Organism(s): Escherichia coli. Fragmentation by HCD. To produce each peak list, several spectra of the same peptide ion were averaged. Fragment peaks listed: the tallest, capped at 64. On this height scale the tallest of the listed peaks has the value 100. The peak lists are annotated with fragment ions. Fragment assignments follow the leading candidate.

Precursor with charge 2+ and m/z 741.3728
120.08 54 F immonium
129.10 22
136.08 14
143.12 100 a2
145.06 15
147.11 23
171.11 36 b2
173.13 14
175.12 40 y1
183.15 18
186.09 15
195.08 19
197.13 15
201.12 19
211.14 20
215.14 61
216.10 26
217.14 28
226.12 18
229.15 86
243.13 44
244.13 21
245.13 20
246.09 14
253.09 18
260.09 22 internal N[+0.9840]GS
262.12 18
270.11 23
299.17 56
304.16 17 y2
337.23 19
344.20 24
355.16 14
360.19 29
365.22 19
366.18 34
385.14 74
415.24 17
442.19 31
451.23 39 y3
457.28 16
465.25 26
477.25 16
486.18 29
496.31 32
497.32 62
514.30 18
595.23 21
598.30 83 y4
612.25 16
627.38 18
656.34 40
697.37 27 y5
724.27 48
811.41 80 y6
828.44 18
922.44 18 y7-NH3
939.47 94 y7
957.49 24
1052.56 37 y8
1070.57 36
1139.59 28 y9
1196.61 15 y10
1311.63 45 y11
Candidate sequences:
1. GLN[+0.9840]GSLQNVFFER | very high
Chemical formula: C66H100N18O21
Cleavages seen: 11 of 12